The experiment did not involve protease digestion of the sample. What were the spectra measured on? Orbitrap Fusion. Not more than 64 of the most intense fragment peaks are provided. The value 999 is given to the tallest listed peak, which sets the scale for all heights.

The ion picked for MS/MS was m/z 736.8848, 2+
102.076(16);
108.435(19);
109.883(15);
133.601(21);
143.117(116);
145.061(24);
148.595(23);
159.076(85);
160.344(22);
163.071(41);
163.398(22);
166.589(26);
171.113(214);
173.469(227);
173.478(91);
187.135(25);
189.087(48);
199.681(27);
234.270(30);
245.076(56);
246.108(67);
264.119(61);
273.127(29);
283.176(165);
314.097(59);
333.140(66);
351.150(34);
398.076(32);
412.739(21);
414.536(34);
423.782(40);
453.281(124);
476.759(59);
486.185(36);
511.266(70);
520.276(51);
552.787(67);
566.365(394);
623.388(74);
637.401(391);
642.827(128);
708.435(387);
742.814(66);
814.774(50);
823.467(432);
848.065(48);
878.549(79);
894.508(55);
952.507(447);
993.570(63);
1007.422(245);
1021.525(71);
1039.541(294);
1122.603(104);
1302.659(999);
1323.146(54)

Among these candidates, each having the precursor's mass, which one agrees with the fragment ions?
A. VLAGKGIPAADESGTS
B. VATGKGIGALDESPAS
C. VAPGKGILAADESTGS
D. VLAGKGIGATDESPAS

Selected: C, VAPGKGILAADESTGS. Count the b and y ions that match: 5 for A, 2 for B, 10 for C and 0 for D.

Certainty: very high, 99%
What each peak is:
y2+ +GS: 163.071
y3+ +T: 264.119
y4+ +S: 351.150
y14+: 1302.659
b2+ +VA: 171.113
b5+ +PGK: 453.281
b7+ +GI: 623.388
b10+ +LAA: 878.549
b11+ +D: 993.570
b12+ +E: 1122.603
y2-H2O+: 145.061
y3-H2O+: 246.108
y4-H2O+: 333.140
y14-H2O++: 642.827
a2+: 143.117
int(PGK): 283.176
int(PGKGIL): 566.365